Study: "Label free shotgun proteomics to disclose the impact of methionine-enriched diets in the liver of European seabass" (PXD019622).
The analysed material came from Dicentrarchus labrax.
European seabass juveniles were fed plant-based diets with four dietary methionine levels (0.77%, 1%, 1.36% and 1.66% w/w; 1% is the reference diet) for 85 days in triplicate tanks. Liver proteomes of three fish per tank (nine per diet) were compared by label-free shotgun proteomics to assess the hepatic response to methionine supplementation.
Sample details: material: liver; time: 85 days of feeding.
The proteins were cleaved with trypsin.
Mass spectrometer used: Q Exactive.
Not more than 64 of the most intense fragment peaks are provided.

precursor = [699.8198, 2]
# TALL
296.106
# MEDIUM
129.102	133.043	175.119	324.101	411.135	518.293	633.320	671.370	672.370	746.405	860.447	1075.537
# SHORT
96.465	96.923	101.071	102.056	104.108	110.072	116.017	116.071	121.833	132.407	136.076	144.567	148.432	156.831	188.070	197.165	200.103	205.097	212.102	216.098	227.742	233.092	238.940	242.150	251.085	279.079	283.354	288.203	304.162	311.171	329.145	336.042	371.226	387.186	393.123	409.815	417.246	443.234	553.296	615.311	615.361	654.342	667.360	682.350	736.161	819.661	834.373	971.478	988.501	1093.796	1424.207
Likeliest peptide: C[Carbamidomethyl]YSQNIDTLER
Chance of being right: 99%
Precursor error: +0.4 ppm
Cleavages seen: 9 of 10
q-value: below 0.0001
Organism: Dicentrarchus labrax
Neutral mass: 1397.625 Da
Order not fixed by the main ion series: C1-Y2
Peak annotations: 101.071 is immonium Q, 102.056 is immonium E, 133.043 is a1, 136.076 is immonium Y, 175.119 is y1, 216.098 is int SQ, 296.106 is a2, 304.162 is y2, 324.101 is b2, 393.123 is b3-18, 411.135 is b3, 417.246 is y3, 518.293 is y4, 615.311 is y5-18, 633.320 is y5, 746.405 is y6, 860.447 is y7, 971.478 is y8-17, 988.501 is y8, 1075.537 is y9